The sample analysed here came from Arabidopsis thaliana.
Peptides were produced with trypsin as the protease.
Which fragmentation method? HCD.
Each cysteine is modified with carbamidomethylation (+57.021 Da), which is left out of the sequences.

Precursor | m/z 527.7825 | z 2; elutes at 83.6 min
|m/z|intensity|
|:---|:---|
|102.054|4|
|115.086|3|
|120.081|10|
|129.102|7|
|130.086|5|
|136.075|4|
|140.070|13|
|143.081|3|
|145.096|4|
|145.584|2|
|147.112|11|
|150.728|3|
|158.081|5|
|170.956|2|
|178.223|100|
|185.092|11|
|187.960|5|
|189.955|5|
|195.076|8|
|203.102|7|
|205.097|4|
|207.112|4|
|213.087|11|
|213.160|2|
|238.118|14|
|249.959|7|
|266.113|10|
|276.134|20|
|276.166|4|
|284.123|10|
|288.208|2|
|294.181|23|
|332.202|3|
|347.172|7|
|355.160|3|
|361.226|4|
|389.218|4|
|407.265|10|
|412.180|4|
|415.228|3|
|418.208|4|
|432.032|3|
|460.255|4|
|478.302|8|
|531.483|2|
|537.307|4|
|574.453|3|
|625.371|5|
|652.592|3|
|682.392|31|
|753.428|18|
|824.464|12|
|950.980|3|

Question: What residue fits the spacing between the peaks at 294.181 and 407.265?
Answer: The interval measures 113.084 and matches leucine or isoleucine (L/I), residue mass 113.084.

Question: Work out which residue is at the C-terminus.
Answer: Lysine, i.e. K.

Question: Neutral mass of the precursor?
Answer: With 1.00728 as the proton mass, (m/z − 1.00728) × 2 = 1053.550 Da.

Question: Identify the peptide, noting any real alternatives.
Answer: ETAAGFALFK
Chance of being right: 0.99

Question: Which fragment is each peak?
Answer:
102.054: a1
120.081: Imm-F
129.102: y1-H2O
130.086: y1-NH3
147.112: y1
203.102: a2
213.087: b2-H2O
276.134: int AGF
284.123: b3-H2O
294.181: y2
347.172: int AAGF
355.160: b4-H2O
389.218: int GFAL
407.265: y3
412.180: b5-H2O
478.302: y4
625.371: y5
682.392: y6
753.428: y7
824.464: y8

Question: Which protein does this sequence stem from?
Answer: Probable nucleolar protein 5-2 (NOP5-2, Q9MAB3), residues 7 to 16.